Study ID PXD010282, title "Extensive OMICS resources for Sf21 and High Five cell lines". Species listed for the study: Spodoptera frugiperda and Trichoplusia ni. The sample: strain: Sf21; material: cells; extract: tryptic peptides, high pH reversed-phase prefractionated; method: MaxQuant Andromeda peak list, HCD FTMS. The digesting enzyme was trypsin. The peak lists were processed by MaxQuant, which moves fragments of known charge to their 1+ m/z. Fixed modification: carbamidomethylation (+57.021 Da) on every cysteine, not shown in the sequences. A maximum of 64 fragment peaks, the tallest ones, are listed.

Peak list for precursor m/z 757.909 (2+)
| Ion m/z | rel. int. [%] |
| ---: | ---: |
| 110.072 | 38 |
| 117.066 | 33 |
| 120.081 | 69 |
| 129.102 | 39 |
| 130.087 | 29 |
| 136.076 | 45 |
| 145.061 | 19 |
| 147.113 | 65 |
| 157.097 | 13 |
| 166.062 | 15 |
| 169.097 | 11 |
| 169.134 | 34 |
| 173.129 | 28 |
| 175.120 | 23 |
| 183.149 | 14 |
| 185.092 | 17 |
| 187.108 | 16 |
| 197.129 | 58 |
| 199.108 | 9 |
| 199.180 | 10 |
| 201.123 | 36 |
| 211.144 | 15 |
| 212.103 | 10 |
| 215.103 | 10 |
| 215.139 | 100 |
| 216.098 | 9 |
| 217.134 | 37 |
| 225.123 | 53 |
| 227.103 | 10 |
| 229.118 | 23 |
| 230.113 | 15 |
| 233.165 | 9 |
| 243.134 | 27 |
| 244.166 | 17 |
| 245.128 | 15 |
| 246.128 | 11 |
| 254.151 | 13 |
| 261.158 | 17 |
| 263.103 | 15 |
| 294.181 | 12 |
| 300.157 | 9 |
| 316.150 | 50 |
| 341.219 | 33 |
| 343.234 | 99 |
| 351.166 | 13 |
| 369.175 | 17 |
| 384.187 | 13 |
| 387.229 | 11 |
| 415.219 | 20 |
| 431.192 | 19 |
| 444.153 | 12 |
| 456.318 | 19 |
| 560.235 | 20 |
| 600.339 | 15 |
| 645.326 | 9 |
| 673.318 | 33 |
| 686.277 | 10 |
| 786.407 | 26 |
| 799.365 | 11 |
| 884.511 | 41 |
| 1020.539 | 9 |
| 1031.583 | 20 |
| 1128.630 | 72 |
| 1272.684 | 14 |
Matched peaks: y1 +K = 147.113, y3 +PV = 343.234, y4 +L = 456.318, y8 = 884.511, y9 +F = 1031.583, y10 +P = 1128.630, y12 +GS = 1272.684, b2 +EL = 243.134, b3 +G = 300.157, y1-H2O = 129.102, y1-NH3 = 130.087, b2-H2O = 225.123, b4-H2O = 369.175, b8-H2O = 799.365, a2 = 215.139, int. PFGE = 431.192, int. PFGEE = 560.235, int. PFGEEL = 673.318, imm(F) = 120.081
Call: ELGSPFGEELLPVK
Confidence in the match: 99%
Bonds covered: 8 of 13
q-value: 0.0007
Precursor neutral mass: 1513.803 Da
Termini: one end was not made by the enzyme
Order not shown by the fragments: E1-L2, G7-L10, P12-V13